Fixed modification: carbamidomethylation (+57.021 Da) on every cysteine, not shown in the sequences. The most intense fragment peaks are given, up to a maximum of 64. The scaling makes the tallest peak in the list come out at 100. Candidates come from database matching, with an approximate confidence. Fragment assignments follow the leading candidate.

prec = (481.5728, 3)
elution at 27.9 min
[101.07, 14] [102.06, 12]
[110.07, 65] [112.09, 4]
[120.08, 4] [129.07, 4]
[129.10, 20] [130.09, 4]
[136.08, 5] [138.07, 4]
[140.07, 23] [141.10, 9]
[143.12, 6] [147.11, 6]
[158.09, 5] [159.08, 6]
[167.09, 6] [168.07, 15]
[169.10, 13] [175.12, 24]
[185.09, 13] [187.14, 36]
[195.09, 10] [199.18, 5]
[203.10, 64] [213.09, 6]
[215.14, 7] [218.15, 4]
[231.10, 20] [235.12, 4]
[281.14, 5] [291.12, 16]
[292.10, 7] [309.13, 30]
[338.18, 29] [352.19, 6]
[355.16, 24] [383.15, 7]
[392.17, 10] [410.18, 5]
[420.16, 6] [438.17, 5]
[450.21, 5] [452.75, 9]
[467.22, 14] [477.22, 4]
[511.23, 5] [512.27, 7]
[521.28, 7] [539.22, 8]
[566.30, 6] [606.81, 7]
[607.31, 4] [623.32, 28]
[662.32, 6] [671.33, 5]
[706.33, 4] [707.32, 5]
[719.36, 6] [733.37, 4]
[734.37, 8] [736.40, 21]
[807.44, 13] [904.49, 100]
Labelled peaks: 102.06 = immonium E, 110.07 = immonium H, 112.09 = immonium R-NH3, 136.08 = immonium Y, 141.10 = int PA-CO, 158.09 = y(1)-NH3, 167.09 = int GH-CO, 169.10 = int PA, 175.12 = y(1), 195.09 = int GH, 203.10 = a(2), 213.09 = b(2)-H2O, 231.10 = b(2), 235.12 = int HP, 309.13 = int NGH, 338.18 = y(2), 438.17 = int ENGH, 452.75 = y(8)++, 467.22 = y(3), 511.23 = a(5), 512.27 = y(9)-H2O++, 521.28 = y(9)++, 539.22 = b(5), 606.81 = y(11)++, 623.32 = y(5), 662.32 = y(12)-H2O++, 671.33 = y(12)++, 736.40 = y(6), 807.44 = y(7), 904.49 = y(8)
Peptide: TENGHPALGVEYR, 0.99
PTMs: none
Bonds covered: 10 of 12
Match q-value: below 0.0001
Protein: DUF1852 domain-containing protein (Pden_1354, A1B1R2)
Neutral mass: 1441.697 Da
Residues whose order the peaks leave open: N3-G4, G9-V10

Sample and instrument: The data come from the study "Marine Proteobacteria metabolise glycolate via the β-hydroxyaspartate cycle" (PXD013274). The sample is from Paracoccus denitrificans PD1222. Recorded for this sample: strain: PD1222; material: cells; time: mid-exponential phase; extract: SDS lysate, tryptic peptides (SP3). Protease for the digest: trypsin. The spectra were recorded on Q Exactive.